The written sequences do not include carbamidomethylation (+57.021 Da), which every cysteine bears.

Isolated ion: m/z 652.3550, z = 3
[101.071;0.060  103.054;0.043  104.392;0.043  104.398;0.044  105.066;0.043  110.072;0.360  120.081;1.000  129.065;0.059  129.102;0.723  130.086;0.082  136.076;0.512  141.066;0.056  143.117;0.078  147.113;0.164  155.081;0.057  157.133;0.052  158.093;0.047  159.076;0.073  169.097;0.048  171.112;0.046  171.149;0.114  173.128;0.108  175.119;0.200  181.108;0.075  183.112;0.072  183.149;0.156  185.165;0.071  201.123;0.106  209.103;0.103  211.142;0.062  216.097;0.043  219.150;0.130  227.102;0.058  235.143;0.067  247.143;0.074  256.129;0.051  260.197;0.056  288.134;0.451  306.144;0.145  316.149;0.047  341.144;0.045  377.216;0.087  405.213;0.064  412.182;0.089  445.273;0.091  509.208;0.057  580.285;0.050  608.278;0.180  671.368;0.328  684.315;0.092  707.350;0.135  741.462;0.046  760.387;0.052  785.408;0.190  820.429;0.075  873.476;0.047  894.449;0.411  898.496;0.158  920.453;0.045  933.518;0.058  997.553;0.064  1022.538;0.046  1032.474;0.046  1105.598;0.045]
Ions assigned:
175.119: y1 +R
684.315: y5
894.449: y7 +PI
1022.538: y8 +K
209.103: b2 +HA
509.208: b5 +GEN
608.278: b6 +V
707.350: b7 +V
820.429: b8 +L
933.518: b9 +L
158.093: y1-17
181.108: a2
580.285: a6
110.072: imm(H)
136.076: imm(Y)
First choice: HAGENVVLLKPITYMNR
Est. probability: 99%
Other candidates: none in contention
Theoretical neutral mass: 1954.0459 Da
Precursor mass error: -1.4 ppm
Matched intensity: 29%
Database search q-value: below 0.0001
Protein match: Peptidyl-tRNA hydrolase (pth, Q7WNY2)
Order not fixed by the main ion series: H1-A2, G3-N5, P11-I12, T13-N16

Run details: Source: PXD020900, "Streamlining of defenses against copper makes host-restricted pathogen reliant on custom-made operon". organism=Bordetella bronchiseptica. Recorded for this sample: material: cells; medium: Stainer-Scholte medium. For digestion, trypsin was used. Spectra were acquired on Q Exactive.